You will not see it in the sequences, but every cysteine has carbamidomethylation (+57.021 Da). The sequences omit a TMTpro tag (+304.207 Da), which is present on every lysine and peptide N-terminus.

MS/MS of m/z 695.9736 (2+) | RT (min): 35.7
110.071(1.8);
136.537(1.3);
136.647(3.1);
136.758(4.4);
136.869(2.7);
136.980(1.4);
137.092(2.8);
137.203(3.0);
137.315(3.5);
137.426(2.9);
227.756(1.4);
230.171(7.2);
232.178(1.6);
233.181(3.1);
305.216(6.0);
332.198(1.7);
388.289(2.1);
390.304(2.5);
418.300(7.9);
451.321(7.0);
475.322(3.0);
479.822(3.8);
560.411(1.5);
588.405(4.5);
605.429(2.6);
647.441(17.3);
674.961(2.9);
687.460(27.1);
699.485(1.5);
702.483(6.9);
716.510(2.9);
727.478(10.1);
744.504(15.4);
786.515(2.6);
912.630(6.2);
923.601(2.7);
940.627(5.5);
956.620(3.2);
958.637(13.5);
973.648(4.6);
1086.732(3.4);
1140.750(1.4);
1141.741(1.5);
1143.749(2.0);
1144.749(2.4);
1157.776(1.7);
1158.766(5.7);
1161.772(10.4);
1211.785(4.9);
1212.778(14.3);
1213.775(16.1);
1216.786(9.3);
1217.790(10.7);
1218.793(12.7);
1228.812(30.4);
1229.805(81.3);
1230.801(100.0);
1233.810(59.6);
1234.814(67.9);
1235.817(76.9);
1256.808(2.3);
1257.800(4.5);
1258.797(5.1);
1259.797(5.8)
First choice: LGLRPVK [high, 95%]
Elemental formula: C52[13C]14H117N13[15N]4O14
Monoisotopic mass: 1389.9317 Da
Error: +0.7 ppm
Matched intensity: 18%
Explained peaks: 305.216 is cleaved tag, 390.304 is a1, 418.300 is b1, 451.321 is y1, 475.322 is b2, 560.411 is a3, 588.405 is b3, 647.441 is y3, 687.460 is prec-NH3++, 716.510 is a4, 727.478 is b4-NH3, 744.504 is b4, 786.515 is y4-NH3, 912.630 is a6, 923.601 is b6-NH3, 940.627 is b6, 956.620 is y6-NH3, 973.648 is y6

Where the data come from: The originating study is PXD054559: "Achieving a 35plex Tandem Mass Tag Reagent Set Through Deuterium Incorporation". The analysed material came from Homo sapiens. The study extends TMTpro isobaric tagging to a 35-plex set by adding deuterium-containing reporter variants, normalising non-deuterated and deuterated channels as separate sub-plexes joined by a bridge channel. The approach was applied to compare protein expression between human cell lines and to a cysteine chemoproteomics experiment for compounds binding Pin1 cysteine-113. Sample details: material: cells. The protein sample was treated with trypsin for digestion. Spectra were acquired by HCD fragmentation.